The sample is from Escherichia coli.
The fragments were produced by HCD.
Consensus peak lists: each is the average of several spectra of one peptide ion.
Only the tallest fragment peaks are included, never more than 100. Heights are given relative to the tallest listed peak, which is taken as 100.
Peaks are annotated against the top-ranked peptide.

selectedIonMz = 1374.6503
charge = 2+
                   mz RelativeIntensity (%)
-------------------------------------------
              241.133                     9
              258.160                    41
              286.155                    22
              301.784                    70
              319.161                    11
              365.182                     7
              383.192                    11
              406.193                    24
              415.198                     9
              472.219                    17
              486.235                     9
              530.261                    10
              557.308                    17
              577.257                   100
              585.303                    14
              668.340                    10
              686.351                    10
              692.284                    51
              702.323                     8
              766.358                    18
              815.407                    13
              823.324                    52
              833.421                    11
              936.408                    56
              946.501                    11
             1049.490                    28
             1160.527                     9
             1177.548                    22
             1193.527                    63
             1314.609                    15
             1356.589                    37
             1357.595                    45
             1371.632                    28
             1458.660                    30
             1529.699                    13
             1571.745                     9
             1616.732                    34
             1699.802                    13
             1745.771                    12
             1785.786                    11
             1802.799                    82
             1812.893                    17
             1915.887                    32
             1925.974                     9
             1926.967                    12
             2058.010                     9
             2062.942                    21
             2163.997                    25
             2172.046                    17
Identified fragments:
258.16: a2
286.16: b2
319.16: y3
406.19: y4
415.20: b3
472.22: b4
557.31: a5
577.26: y6
585.30: b5
668.34: b6-H2O
686.35: b6
692.28: y7
815.41: b7-H2O
823.32: y8
833.42: b7
936.41: y9
946.50: b8
1049.49: y10
1160.53: y11-NH3
1177.55: y11
1314.61: y12
1371.63: y13
1458.66: y14
1529.70: y15
1571.75: b15
1616.73: y16
1699.80: b16
1745.77: y17
1802.80: y18
1812.89: b17
1915.89: y19
1925.97: b18
1926.97: b18 iso1
2062.94: y20
2164.00: y21
2172.05: b20
Likeliest peptide: WVEGLTFLGESASGHQILMDGNSGDK
Est. probability: 0.99
Molecular formula: C119H182N32O41S
Theoretical neutral mass: 2747.2861 Da
Share of listed intensity explained: 75%
Cleavages seen: 21 of 25